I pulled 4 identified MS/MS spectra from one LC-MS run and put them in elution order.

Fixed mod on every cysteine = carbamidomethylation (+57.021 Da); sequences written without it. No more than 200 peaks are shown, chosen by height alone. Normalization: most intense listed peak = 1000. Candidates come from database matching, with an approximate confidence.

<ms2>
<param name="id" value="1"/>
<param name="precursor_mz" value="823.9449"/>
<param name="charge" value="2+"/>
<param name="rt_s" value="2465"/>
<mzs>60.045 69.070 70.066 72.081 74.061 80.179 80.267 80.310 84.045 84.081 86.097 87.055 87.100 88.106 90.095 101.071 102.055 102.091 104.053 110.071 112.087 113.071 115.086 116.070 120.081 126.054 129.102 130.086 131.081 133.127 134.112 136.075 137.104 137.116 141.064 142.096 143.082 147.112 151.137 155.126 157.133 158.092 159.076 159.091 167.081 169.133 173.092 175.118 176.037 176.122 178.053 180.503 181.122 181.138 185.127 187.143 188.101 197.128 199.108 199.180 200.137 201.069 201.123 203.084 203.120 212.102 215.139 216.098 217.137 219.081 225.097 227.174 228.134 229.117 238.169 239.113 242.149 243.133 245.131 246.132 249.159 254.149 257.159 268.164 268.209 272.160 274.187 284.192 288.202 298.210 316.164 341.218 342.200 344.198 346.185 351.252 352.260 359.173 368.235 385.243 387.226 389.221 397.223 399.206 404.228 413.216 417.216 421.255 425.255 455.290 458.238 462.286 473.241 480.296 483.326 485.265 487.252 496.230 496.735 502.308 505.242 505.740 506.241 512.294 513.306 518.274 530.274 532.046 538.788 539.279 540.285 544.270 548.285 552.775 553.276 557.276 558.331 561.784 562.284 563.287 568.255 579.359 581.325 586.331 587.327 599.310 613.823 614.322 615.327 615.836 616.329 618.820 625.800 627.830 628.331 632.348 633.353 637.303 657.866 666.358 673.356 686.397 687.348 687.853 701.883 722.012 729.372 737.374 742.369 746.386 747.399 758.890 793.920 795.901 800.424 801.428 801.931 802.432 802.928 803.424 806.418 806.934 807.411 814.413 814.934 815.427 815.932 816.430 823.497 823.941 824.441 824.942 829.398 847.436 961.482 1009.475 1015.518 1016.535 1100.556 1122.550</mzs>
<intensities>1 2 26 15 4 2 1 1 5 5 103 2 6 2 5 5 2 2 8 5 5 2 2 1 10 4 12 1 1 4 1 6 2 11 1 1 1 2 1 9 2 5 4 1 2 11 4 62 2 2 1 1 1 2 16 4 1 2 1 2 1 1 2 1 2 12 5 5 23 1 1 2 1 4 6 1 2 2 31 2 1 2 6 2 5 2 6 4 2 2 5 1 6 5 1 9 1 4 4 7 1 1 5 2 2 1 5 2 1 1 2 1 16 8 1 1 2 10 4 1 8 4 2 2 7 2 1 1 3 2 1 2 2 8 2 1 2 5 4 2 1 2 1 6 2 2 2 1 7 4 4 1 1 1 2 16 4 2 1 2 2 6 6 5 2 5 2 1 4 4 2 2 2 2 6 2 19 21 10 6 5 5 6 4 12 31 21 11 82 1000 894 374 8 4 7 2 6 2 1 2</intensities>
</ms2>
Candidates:
#1 LMATLRNTNPNFVR: high
Molecular formula: C71H119N23O20S | Matched intensity: 83%
Identified fragments:
m/z 70.07: imm. P
m/z 72.08: imm. V
m/z 74.06: imm. T
m/z 86.10: imm. L/I
m/z 87.06: imm. N
m/z 87.10: imm. L/I iso1
m/z 104.05: imm. M
m/z 112.09: imm. R-NH3
m/z 120.08: imm. F
m/z 158.09: y1-NH3
m/z 173.09: internal-AT
m/z 175.12: y1
m/z 176.12: y1 iso1
m/z 187.14: internal-TL-CO
m/z 188.10: internal-NT-CO
m/z 197.13: internal-TL-H2O
m/z 203.08: internal-MA
m/z 212.10: internal-NP
m/z 215.14: internal-TL
m/z 216.10: internal-NT
m/z 217.14: a2
m/z 245.13: b2
m/z 246.13: b2 iso1
m/z 257.16: y2-NH3
m/z 274.19: y2
m/z 316.16: b3
m/z 359.17: internal-PNF
m/z 389.22: a4
m/z 399.21: b4-H2O
m/z 404.23: y3-NH3
m/z 417.22: b4
m/z 421.26: y3
m/z 458.24: internal-PNFV
m/z 512.29: b5-H2O
m/z 518.27: y4-NH3
m/z 548.29: b10-NH3 2+
m/z 613.82: b11 2+
m/z 614.32: b11 2+ iso1
m/z 615.33: y5-NH3
m/z 616.33: y5-NH3 iso1
m/z 632.35: y5
m/z 633.35: y5 iso1
m/z 666.36: y11 2+
m/z 686.40: b6
m/z 687.35: b12 2+
m/z 687.85: b12 2+ iso1
m/z 701.88: y12 2+
m/z 729.37: y6-NH3
m/z 746.39: y6
m/z 758.89: y13-NH3 2+
m/z 814.93: prec-H2O 2+
m/z 815.43: prec-NH3 2+
m/z 815.93: prec-NH3 2+ iso1
m/z 816.43: prec-NH3 2+ iso2
m/z 823.94: prec 2+
m/z 824.44: prec 2+ iso1
m/z 824.94: prec 2+ iso2
m/z 847.44: y7
m/z 961.48: y8
m/z 1015.52: b9
m/z 1100.56: y9-NH3

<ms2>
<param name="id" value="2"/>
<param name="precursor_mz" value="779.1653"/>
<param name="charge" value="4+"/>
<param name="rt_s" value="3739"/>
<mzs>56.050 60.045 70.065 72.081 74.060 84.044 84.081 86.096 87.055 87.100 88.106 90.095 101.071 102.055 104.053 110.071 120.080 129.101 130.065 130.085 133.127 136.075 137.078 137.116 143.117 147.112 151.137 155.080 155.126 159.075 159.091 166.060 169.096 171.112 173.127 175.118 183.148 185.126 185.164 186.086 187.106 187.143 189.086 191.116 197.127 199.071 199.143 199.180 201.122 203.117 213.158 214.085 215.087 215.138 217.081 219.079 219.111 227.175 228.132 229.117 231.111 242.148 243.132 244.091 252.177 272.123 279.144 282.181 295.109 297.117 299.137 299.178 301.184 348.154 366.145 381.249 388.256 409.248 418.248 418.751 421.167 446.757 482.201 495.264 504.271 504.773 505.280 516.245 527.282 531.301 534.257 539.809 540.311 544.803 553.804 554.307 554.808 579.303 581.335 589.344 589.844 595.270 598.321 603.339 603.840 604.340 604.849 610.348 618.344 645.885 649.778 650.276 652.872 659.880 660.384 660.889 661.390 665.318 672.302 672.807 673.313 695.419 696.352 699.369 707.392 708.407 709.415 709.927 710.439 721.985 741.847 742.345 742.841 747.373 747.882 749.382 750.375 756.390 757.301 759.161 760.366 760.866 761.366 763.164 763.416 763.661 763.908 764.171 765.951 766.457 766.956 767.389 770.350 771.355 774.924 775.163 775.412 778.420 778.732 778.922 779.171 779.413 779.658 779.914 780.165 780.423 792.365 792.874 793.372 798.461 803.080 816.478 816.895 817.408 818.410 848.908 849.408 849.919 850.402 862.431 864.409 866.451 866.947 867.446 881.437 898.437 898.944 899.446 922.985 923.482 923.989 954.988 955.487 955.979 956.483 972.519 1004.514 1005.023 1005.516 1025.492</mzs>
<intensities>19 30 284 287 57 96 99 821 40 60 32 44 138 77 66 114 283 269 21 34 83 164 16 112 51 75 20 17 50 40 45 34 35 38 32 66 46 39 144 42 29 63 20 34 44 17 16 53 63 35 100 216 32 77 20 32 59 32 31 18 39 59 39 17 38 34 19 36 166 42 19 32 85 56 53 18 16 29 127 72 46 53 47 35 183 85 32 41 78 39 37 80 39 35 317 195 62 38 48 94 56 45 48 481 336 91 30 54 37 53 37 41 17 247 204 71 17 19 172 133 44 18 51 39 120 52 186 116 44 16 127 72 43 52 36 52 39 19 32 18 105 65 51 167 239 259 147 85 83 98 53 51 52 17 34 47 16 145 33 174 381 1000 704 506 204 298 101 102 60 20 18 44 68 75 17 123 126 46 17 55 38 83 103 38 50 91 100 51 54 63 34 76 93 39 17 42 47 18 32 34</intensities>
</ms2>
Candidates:
#1 ARGFFKKGDVVIVLTGWRPGSGFTNTM[+15.9949]R: fairly high
Molecular formula: C141H221N41O37S | Matched intensity: 47% | Organism: Homo sapiens
Identified fragments:
m/z 60.05: imm. S
m/z 70.07: imm. P
m/z 72.08: imm. V
m/z 74.06: imm. T
m/z 84.08: imm. K-NH3
m/z 86.10: imm. L/I
m/z 87.06: imm. N
m/z 87.10: imm. L/I iso1
m/z 104.05: imm. M
m/z 120.08: imm. F
m/z 155.08: internal-PG
m/z 159.08: internal-TG
m/z 159.09: imm. W
m/z 175.12: y1
m/z 185.16: internal-VI-CO
m/z 187.14: internal-LT-CO
m/z 197.13: internal-LT-H2O
m/z 199.14: internal-VV
m/z 213.16: internal-VI
m/z 215.14: internal-LT
m/z 272.12: internal-GDV
m/z 418.25: b7 2+
m/z 418.75: b7 2+ iso1
m/z 446.76: b8 2+
m/z 495.26: b9-H2O 2+
m/z 504.27: b9 2+
m/z 504.77: b9 2+ iso1
m/z 505.28: b9 2+ iso2
m/z 544.80: b10-H2O 2+
m/z 553.80: b10 2+
m/z 554.31: b10 2+ iso1
m/z 554.81: b10 2+ iso2
m/z 579.30: b5
m/z 603.34: b11 2+
m/z 603.84: b11 2+ iso1
m/z 604.34: b11 2+ iso2
m/z 659.88: b12 2+
m/z 660.38: b12 2+ iso1
m/z 660.89: b12 2+ iso2
m/z 661.39: b12 2+ iso3
m/z 707.39: b6
m/z 709.42: b13 2+
m/z 741.85: y13 2+
m/z 742.35: y13 2+ iso1
m/z 742.84: y13 2+ iso2
m/z 760.37: y14-CH4SO 2+
m/z 760.87: y14-CH4SO 2+ iso1
m/z 761.37: y14-CH4SO 2+ iso2
m/z 763.16: prec-CH4SO 4+
m/z 763.42: prec-CH4SO 4+ iso1
m/z 763.66: prec-CH4SO 4+ iso2
m/z 763.91: prec-CH4SO 4+ iso3
m/z 765.95: b14 2+
m/z 766.46: b14 2+ iso1
m/z 766.96: b14 2+ iso2
m/z 792.37: y14 2+
m/z 792.87: y14 2+ iso1
m/z 793.37: y14 2+ iso2
m/z 803.08: y22 3+
m/z 816.48: b15 2+
m/z 848.91: y15 2+
m/z 849.41: y15 2+ iso1
m/z 898.44: y16 2+
m/z 898.94: y16 2+ iso1
m/z 899.45: y16 2+ iso2
m/z 922.99: y17-CH4SO 2+
m/z 923.48: y17-CH4SO 2+ iso1
m/z 923.99: y17-CH4SO 2+ iso2
m/z 954.99: y17 2+
m/z 955.49: y17 2+ iso1
m/z 972.52: y18-CH4SO 2+
m/z 1004.51: y18 2+
m/z 1005.02: y18 2+ iso1
m/z 1005.52: y18 2+ iso2

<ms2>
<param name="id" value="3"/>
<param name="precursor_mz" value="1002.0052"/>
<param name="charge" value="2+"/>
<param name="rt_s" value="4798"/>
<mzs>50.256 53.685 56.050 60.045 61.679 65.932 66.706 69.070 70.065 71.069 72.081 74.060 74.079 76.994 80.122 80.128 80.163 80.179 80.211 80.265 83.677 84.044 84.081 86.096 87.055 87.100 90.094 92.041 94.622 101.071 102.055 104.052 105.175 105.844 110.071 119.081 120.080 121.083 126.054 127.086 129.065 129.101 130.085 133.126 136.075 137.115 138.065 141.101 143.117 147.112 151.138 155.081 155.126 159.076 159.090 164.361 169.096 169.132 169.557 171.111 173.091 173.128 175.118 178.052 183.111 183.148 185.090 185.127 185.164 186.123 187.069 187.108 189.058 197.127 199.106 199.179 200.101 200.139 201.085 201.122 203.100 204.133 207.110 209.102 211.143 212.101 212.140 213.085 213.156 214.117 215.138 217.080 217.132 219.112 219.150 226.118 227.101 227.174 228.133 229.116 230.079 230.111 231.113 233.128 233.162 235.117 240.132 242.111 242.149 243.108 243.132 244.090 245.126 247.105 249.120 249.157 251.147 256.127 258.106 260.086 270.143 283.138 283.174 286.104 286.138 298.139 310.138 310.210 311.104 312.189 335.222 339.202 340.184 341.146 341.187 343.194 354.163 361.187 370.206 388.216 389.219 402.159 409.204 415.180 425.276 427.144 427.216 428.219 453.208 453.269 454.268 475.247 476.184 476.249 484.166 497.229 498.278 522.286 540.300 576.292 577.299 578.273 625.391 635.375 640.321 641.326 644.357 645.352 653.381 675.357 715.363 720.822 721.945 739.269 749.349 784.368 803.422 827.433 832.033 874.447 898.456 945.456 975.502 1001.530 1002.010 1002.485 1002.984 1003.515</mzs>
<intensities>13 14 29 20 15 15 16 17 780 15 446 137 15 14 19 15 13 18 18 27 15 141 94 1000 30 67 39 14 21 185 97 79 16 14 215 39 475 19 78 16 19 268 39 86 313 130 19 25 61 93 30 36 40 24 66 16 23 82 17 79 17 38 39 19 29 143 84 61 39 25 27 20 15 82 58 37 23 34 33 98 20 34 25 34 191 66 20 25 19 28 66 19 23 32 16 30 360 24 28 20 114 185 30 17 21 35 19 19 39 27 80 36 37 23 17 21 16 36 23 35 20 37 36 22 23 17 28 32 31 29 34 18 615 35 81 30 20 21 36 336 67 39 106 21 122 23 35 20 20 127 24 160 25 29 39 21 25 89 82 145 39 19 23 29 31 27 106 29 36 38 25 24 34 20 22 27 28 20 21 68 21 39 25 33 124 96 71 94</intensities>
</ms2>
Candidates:
#1 IPEISIQ[+0.9840]DMTAQVTSPSGK: fairly high
Molecular formula: C85H143N21O32S | Matched intensity: 57% | Organism: Homo sapiens
Identified fragments:
m/z 60.05: imm. S
m/z 70.07: imm. P
m/z 71.07: imm. P iso1
m/z 72.08: imm. V
m/z 74.06: imm. T
m/z 84.04: imm. E-H2O
m/z 84.08: imm. K-NH3
m/z 86.10: imm. L/I
m/z 87.10: imm. L/I iso1
m/z 101.07: imm. Q
m/z 102.06: imm. E
m/z 104.05: imm. M
m/z 129.10: y1-H2O
m/z 130.09: y1-NH3
m/z 147.11: y1
m/z 155.08: internal-TA-H2O
m/z 173.09: internal-TA
m/z 173.13: internal-IS-CO
m/z 183.11: internal-IS-H2O
m/z 183.15: a2
m/z 185.09: internal-SP
m/z 186.12: y2-H2O
m/z 187.11: y2-NH3
m/z 199.11: internal-PE-CO
m/z 200.10: internal-AQ
m/z 200.14: internal-QV-CO
m/z 201.12: internal-IS
m/z 204.13: y2
m/z 211.14: b2
m/z 215.14: internal-EI-CO
m/z 227.10: internal-PE
m/z 228.13: internal-QV
m/z 242.11: internal-PSG
m/z 243.13: internal-EI
m/z 286.14: internal-TSP
m/z 312.19: a3
m/z 340.18: b3
m/z 341.19: b3 iso1
m/z 370.21: y4-H2O
m/z 388.22: y4
m/z 389.22: y4 iso1
m/z 425.28: a4
m/z 427.22: internal-PEIS
m/z 428.22: internal-PEIS iso1
m/z 453.27: b4
m/z 475.25: y5
m/z 476.25: y5 iso1
m/z 522.29: b5-H2O
m/z 540.30: b5
m/z 576.29: y6
m/z 577.30: y6 iso1
m/z 625.39: a6
m/z 635.38: b6-H2O
m/z 653.38: b6
m/z 675.36: y7
m/z 803.42: y8
m/z 874.45: y9
m/z 945.46: y18 2+
m/z 975.50: y10

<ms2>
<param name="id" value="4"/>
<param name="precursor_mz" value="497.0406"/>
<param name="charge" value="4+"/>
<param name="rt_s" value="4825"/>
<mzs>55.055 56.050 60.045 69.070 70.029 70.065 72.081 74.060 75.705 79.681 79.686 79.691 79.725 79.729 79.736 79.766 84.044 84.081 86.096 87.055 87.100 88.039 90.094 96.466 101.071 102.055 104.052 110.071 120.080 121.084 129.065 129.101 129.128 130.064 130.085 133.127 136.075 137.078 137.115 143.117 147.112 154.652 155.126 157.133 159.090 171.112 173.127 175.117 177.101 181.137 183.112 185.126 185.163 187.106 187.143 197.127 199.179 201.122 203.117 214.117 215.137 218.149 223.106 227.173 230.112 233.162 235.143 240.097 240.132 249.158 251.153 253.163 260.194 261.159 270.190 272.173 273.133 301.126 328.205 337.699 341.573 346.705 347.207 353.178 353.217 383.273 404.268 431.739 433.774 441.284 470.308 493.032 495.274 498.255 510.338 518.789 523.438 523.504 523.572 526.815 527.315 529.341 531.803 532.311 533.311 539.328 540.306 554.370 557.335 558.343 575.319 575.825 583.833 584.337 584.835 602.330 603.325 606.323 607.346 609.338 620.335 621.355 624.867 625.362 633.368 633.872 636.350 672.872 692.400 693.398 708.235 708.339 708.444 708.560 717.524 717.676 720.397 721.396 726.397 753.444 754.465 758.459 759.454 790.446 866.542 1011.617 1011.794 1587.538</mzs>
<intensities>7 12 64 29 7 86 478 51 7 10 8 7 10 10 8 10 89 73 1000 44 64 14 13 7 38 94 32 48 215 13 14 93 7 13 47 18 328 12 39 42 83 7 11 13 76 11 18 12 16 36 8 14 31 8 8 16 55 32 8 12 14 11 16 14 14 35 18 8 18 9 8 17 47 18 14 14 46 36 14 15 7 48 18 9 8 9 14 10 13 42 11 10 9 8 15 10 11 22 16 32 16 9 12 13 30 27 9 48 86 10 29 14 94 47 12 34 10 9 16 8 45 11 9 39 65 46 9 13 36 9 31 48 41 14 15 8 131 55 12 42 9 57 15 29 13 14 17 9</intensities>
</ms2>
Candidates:
#1 LRISSYVNWIKDHLIK: high
Molecular formula: C93H149N25O23 | Matched intensity: 64% | Organism: Homo sapiens
Identified fragments:
m/z 60.05: imm. S
m/z 72.08: imm. V
m/z 74.06: y1 2+
m/z 84.08: imm. K-NH3
m/z 86.10: imm. L/I
m/z 87.06: imm. N
m/z 87.10: imm. L/I iso1
m/z 88.04: imm. D
m/z 110.07: imm. H
m/z 129.10: y1-H2O
m/z 130.09: y1-NH3
m/z 136.08: imm. Y
m/z 137.08: imm. Y iso1
m/z 147.11: y1
m/z 159.09: imm. W
m/z 173.13: internal-IS-CO
m/z 183.11: internal-IS-H2O
m/z 187.14: y3 2+
m/z 199.18: internal-LI-CO
m/z 201.12: internal-IS
m/z 214.12: internal-VN
m/z 227.17: internal-LI
m/z 253.16: b2-NH3
m/z 260.19: y2
m/z 270.19: b2
m/z 273.13: internal-NW-CO
m/z 301.13: internal-NW
m/z 383.27: b3
m/z 433.77: y7 2+
m/z 470.31: b4
m/z 510.34: y4
m/z 526.82: y8 2+
m/z 527.32: y8 2+ iso1
m/z 529.34: a5
m/z 539.33: b5-H2O
m/z 540.31: b5-NH3
m/z 557.34: b5
m/z 558.34: b5 iso1
m/z 575.32: y9-NH3 2+
m/z 575.83: y9-NH3 2+ iso1
m/z 583.83: y9 2+
m/z 584.34: y9 2+ iso1
m/z 584.84: y9 2+ iso2
m/z 607.35: y5-H2O
m/z 625.36: y5
m/z 633.37: y10 2+
m/z 633.87: y10 2+ iso1
m/z 692.40: a6
m/z 693.40: a6 iso1
m/z 720.40: b6
m/z 721.40: b6 iso1
m/z 753.44: y6
m/z 866.54: y7

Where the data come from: The analysed material came from Homo sapiens. The study maps where in the cell proteins are degraded by the proteasome in U2OS osteosarcoma cells. It combines proteasome inhibitor treatment with SILAC quantitative proteomics and subcellular fractionation into nuclear, cytosolic, membrane and cytoskeletal compartments, followed by protein or peptide fractionation before LC-MS. The sample: strain: U2OS; material: cells; method: SILAC labelling, Q Exactive. Peptides were produced with trypsin as the protease. Fragmentation technique: HCD.